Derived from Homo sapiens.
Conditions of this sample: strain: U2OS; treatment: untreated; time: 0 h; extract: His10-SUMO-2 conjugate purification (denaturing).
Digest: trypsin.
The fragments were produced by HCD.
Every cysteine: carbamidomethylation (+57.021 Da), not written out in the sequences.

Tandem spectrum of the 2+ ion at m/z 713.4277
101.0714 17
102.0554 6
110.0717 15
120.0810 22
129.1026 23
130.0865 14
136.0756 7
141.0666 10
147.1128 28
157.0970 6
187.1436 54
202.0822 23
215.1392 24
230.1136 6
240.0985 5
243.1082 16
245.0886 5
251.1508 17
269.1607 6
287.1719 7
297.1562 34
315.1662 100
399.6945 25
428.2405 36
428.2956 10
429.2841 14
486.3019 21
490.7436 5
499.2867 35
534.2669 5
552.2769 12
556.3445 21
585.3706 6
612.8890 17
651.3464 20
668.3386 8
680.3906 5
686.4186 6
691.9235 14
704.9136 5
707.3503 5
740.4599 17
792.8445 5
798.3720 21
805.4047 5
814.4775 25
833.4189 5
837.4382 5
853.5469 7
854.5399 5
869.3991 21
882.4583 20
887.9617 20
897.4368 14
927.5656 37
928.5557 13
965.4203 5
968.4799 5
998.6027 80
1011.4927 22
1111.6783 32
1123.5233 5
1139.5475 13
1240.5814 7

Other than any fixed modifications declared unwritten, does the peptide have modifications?
Yes, it has carbamylation on the N-terminus.

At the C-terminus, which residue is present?
Lysine (K)

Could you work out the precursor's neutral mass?
In daltons, 1424.841, from (m/z − 1.00728) × 2.

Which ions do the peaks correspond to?
immonium Q 101.0714
y1-H2O 129.1026
y1-NH3 130.0865
y1 147.1128
int. VG 157.0970
int. TL-CO 187.1436
b2 202.0822
int. TL 215.1392
int. QT 230.1136
a3 287.1719
b3-H2O 297.1562
b3 315.1662
y4 429.2841
y5 486.3019
b5 499.2867
y11^2 556.3445
y6 585.3706
y12^2 612.8890
y7 686.4186
parent-NH3^2 704.9136
y8 814.4775
y9 927.5656
y10 998.6027
y11 1111.6783

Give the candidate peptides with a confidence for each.
[Carbamyl]-GTLIAIQTVGPGKK, 99%
Another precursor seems to contribute: LHDSVVM[Oxidation]VTQESDSSFLVK (3+, m/z 713.02): b2 251.1508, b5 552.2769, b6 651.3464, y8 882.4583, y9 1011.4927